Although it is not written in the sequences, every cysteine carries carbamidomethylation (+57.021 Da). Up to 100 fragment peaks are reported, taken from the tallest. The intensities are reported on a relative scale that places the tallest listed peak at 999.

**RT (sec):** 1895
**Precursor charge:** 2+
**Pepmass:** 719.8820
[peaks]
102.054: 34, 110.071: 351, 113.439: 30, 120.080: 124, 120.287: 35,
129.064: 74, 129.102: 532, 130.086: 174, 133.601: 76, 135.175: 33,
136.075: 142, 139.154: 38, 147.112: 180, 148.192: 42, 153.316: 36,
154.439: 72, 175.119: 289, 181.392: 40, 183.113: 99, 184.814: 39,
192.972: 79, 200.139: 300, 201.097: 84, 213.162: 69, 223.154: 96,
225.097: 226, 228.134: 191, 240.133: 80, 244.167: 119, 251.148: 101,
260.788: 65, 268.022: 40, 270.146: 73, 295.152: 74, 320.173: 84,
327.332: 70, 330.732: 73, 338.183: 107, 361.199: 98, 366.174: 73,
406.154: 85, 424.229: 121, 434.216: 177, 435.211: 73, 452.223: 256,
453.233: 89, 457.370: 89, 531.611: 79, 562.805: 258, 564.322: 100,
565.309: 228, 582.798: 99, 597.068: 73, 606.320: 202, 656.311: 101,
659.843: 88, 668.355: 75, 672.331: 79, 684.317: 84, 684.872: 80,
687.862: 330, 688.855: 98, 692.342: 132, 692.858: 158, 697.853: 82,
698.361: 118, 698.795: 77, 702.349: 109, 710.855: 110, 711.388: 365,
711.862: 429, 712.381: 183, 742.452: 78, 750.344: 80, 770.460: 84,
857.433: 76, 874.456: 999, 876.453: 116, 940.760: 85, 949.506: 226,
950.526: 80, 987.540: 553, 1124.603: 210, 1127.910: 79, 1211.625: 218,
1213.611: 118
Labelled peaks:
175.119	y1
564.322	y4
711.388	y5
874.456	y6
987.540	y7
1124.603	y8
562.805	y8(2+)
1211.625	y9
606.320	y9(2+)
228.134	b2
452.223	b4
565.309	b5
434.216	b4-18
857.433	b7-18
200.139	a2
424.229	a4
223.154	HI-28 internal
225.097	SH internal
251.148	HI internal
320.173	LSH-18 internal
338.183	LSH internal
110.071	imm. H
120.080	imm. F
136.075	imm. Y
Best match: NLSHIYFKNFR
Certainty: 0.99
Next best: none in contention
PTMs: none
Matched intensity: 47%
Precursor neutral mass: 1437.749 Da
Stretches of unproven order: N1-L2, K8-F10

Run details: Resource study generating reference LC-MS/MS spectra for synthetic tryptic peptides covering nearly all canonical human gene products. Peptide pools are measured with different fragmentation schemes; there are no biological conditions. The sample: run type: standard. The spectra were recorded with HCD fragmentation. No biological sample was used; the peptides were synthesised.